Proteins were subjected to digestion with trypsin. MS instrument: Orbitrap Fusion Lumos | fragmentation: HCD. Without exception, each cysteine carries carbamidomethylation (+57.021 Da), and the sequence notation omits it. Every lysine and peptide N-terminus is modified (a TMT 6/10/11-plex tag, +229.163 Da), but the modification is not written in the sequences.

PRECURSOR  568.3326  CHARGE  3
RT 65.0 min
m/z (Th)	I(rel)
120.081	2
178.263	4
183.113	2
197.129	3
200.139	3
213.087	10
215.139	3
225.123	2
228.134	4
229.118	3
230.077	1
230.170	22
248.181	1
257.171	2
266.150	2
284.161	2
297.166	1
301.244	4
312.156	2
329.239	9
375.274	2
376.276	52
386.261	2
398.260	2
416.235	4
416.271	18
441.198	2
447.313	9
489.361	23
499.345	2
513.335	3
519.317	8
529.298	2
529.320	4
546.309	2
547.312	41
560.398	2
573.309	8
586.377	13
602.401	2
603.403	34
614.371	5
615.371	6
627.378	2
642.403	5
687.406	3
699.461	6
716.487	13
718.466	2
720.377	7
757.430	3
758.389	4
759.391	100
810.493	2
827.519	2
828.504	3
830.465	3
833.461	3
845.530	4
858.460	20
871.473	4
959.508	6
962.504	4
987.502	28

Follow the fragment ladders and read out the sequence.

The neutral mass calculated from the precursor m/z 568.3326 and charge 3+ is 1701.976 Da.

From a start of water plus a proton (19.018), the y ions read from the C-terminal end:
y1 376.276: +357.258 = K(+229.16)
y2 489.361: +113.085 = L/I
y3 603.403: +114.042 = N
y4 716.487: +113.084 = L/I
y5 845.530: +129.043 = E
Remaining mass between the last y ion and MH+: 857.45 = an open gap

b series from the N-terminal end, starting value H+ (1.007):
b1 329.239: +328.232 = V with the terminal +229.16
b2 416.271: +87.032 = S
b3 547.312: +131.041 = M
b5 759.391: +212.079 = a gap consistent with D + P
b6 858.460: +99.069 = V
b7 987.502: +129.042 = E

What the steps support is VSM[212.079 Da]VELNLK; they leave the rest open. L stands for leucine or isoleucine, which have the same mass.

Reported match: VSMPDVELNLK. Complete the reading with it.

212.079: PD, 212.080 by calculation
Peptide mass: 1701.974 Da (calculated).

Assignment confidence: 99%
Ions assigned: 376.276 is y1 +K, 489.361 is y2 +L, 603.403 is y3 +N, 716.487 is y4 +L, 845.530 is y5 +E, 329.239 is b1 +V, 416.271 is b2 +S, 547.312 is b3 +M, 759.391 is b5 +PD, 858.460 is b6 +V, 987.502 is b7 +E, 586.377 is y3-NH3, 699.461 is y4-NH3, 827.519 is y5-H2O, 828.504 is y5-NH3, 398.260 is b2-H2O, 529.298 is b3-H2O, 301.244 is a1, 519.317 is a3, 830.465 is a6, 959.508 is a7, 200.139 is LN-CO internal, 213.087 is PD internal, 228.134 is LN internal, 229.118 is VE internal, 312.156 is PDV internal, 441.198 is PDVE internal, 230.170 is tag ion
Likely also present: ADLINNLGTIAK/3 at m/z 567.68, with 416.235 is b2, 447.313 is y2, 529.320 is b3, 560.398 is y3, 642.403 is b4, 718.466 is y5